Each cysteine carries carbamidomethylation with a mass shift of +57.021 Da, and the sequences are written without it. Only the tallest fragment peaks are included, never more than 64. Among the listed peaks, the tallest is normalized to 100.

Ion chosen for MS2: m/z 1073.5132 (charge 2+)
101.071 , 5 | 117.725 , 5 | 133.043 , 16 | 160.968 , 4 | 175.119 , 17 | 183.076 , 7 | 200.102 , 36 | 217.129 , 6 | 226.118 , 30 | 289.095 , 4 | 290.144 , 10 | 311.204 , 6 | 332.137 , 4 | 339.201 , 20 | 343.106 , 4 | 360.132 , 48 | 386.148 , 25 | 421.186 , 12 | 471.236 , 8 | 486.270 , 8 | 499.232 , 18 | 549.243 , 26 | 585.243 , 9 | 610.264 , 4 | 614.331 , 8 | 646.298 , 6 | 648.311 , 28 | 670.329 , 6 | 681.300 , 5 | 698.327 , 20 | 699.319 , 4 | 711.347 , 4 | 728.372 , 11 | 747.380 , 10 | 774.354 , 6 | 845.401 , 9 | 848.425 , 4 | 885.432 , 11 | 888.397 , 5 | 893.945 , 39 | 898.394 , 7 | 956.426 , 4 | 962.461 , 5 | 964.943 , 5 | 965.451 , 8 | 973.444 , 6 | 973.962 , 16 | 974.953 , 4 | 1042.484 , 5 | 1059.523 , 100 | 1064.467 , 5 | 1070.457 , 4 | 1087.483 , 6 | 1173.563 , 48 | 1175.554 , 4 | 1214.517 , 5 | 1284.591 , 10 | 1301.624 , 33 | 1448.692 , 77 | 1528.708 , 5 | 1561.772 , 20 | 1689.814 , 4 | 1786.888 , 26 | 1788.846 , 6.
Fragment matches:
y1: 175.119
y2: 290.144
y3: 421.186
y4: 549.243
y5: 648.311
y6: 747.380
y7: 848.425
y8: 962.461
y9: 1059.523
y10: 1173.563
y11: 1301.624
y12: 1448.692
y13: 1561.772
y15: 1786.888
y15^2: 893.945
y16^2: 973.962
b2: 200.102
b3: 360.132
b5: 585.243
b6: 698.327
b7: 845.401
b8: 973.444
y11-NH3: 1284.591
y15-NH3^2: 885.432
y16-NH3^2: 965.451
b2-NH3: 183.076
b3-NH3: 343.106
b6-NH3: 681.300
b8-NH3: 956.426
a3: 332.137
a6: 670.329
int(PQ): 226.118
int(QC): 289.095
int(PQI): 339.201
int(QCP): 386.148
int(PQIF): 486.270
int(CPQI): 499.232
int(PQIFQ): 614.331
int(PQIFQN): 728.372
Imm-Q: 101.071
Imm-C(cam): 133.043
Leading candidate: AQCPQIFQNPNTVVQMDR (prob. 99%)
PTMs: only the fixed ones
Elemental formula: C90H144N28O29S2
Theoretical neutral mass: 2145.0095 Da
Precursor error: +1.1 ppm
Explained intensity: 87%
Cleavages seen: 15 of 17
Species: Marchantia polymorpha
Residues whose order the peaks leave open: A1-Q2, P4-Q5

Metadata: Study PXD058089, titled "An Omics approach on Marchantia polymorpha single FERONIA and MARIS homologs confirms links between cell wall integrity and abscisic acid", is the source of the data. The sample was obtained from Marchantia polymorpha. Conditions of this sample: run type: fraction series; material: thallus with rhizoids; pooled conditions: Tak-1, Tak-2, Mpfer-1, Mpmri-1; extract: strong cation exchange fractionation; fraction: SCX fraction 6. The peptides result from digestion with trypsin. Spectra were recorded on Q Exactive Plus using HCD fragmentation.